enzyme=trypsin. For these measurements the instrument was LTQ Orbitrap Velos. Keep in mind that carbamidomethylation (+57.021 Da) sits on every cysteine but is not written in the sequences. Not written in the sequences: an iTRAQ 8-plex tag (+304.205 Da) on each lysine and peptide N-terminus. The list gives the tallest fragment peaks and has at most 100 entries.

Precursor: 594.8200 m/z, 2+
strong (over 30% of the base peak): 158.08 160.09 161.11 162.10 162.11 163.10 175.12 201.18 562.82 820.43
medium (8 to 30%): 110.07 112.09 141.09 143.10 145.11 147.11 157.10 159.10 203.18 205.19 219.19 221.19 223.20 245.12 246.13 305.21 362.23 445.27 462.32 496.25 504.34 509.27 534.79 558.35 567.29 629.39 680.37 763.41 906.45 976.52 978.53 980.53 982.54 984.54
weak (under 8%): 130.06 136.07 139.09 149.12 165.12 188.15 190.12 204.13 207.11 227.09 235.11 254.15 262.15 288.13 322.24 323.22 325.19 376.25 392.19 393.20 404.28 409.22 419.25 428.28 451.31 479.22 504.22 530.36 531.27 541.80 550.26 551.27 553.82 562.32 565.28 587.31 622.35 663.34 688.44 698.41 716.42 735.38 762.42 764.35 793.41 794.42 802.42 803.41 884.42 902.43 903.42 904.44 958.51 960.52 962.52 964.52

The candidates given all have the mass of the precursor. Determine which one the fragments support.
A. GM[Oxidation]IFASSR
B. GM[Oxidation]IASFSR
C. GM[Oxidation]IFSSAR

The peptide is GM[Oxidation]IASFSR (B). In terms of matched b and y ions, the counts are 7 for A, 9 for B and 6 for C.

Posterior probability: 99%
Peak identities: 175.12 [y1+] | 262.15 [y2+] | 409.22 [y3+] | 496.25 [y4+] | 567.29 [y5+] | 680.37 [y6+] | 362.23 [b1+] | 509.27 [b2+] | 622.35 [b3+] | 245.12 [y2-NH3+] | 392.19 [y3-NH3+] | 479.22 [y4-NH3+] | 550.26 [y5-NH3+] | 663.34 [y6-NH3+] | 763.41 [y7-CH4SO+] | 445.27 [b2-CH4SO+] | 558.35 [b3-CH4SO+] | 716.42 [b5-CH4SO+] | 762.42 [b5-H2O+] | 562.82 [parent-CH4SO++] | 112.09 [R-NH3 immonium]